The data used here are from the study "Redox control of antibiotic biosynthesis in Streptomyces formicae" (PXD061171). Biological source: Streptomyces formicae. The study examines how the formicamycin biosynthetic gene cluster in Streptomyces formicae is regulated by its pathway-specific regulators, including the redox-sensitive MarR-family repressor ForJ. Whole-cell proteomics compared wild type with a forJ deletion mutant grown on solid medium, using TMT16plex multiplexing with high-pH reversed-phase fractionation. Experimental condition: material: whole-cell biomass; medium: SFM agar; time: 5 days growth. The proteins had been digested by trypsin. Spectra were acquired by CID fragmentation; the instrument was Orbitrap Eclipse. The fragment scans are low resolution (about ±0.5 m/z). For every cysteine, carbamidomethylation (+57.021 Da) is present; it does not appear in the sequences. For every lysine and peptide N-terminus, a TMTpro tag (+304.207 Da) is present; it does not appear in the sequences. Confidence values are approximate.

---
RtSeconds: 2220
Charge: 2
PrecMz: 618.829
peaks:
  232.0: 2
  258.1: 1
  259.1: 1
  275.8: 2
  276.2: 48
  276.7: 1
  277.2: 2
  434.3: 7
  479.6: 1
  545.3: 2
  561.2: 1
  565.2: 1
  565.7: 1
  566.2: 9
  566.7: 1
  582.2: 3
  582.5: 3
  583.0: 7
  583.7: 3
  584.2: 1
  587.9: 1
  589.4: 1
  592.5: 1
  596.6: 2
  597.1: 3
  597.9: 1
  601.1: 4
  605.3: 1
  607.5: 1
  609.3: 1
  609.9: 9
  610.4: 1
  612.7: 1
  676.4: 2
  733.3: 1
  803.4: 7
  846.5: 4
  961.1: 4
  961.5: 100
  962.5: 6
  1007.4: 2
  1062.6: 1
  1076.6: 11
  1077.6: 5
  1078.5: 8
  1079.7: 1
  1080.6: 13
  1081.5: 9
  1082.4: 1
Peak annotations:
276.2: y2
434.3: b1
609.9: precursor-18^2
676.4: b5
803.4: y9
846.5: b7
961.5: b8
962.5: b8 isotope
1062.6: b9
Best match: EGGGAGLDTR (prob. 0.99)
Mods: only the fixed ones
Calculated mass: 1235.6431 Da
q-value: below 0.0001
From protein: Multidrug resistance protein B (KY5_6679, A0A291QJJ1)
Stretches of unproven order: G2-A5, G6-L7